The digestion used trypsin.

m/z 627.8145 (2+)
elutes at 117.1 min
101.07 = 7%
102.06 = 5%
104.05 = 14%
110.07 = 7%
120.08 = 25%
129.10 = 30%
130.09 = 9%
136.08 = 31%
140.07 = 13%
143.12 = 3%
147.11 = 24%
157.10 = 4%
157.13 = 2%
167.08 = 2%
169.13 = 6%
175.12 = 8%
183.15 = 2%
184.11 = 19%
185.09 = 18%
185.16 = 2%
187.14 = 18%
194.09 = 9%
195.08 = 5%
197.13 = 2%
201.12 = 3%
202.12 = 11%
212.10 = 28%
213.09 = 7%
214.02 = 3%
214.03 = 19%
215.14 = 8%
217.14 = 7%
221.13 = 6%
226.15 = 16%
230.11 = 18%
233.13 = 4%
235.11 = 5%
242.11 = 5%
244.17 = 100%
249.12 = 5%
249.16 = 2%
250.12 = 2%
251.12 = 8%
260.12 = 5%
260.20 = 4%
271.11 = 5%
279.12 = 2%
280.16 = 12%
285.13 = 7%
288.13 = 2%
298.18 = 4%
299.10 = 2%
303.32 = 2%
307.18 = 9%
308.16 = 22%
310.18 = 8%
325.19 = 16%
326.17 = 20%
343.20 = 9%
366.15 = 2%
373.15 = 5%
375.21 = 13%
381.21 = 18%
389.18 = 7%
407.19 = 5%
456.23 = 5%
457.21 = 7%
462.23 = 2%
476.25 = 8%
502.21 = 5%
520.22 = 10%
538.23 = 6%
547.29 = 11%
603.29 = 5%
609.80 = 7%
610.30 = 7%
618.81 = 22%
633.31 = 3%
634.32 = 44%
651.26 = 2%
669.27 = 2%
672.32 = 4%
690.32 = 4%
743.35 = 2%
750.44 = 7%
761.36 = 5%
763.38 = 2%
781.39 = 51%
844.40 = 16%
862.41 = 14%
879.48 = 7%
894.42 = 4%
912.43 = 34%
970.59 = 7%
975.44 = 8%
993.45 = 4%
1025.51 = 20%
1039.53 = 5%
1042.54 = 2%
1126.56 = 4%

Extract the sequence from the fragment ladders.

The 2+ precursor at m/z 627.8145 corresponds to a neutral mass of 1253.614 Da.

y series, reading in from the C-terminus, initial value water plus a proton (19.018):
y1 147.11: +128.09 = K
y2 244.17: +97.06 = P
y3 375.21: +131.04 = M
y4 476.25: +101.04 = T
y5 547.29: +71.04 = A
y6 634.32: +87.03 = S
y7 781.39: +147.07 = F
y8 912.43: +131.04 = M
y9 1025.51: +113.08 = L/I
y10 1126.56: +101.05 = T
MH+ exceeds the last y ion by 128.06, corresponding to Q

In the b series, reading runs from the N-terminus and begins at a proton (1.007):
b2 230.11: +229.10 = tentatively Q + T, order unknown
b3 343.20: +113.09 = L/I

The peptide assignment is QTLMFSATMPK, for which the calculated mass is 1253.615 Da. Caveat: nothing in these steps tells L from I.

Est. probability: 99%
Peak labels:
101.07	a1
104.05	immonium M
120.08	immonium F
129.10	y1-H2O
130.09	y1-NH3
147.11	y1
187.14	int. TL-CO
197.13	int. TL-H2O
202.12	a2
212.10	b2-H2O
213.09	b2-NH3
215.14	int. TL
226.15	y2-H2O
230.11	b2
235.11	int. FS
242.11	int. SAT-H2O
244.17	y2
251.12	int. MF-CO
260.12	int. SAT
279.12	int. MF
325.19	b3-H2O
326.17	b3-NH3
343.20	b3
366.15	int. MFS
375.21	y3
407.19	int. FSAT
456.23	b4-H2O
457.21	b4-NH3
476.25	y4
547.29	y5
603.29	b5-H2O
618.81	prec-H2O++
634.32	y6
690.32	b6-H2O
761.36	b7-H2O
763.38	y7-H2O
781.39	y7
862.41	b8-H2O
894.42	y8-H2O
912.43	y8
993.45	b9-H2O
1025.51	y9
1126.56	y10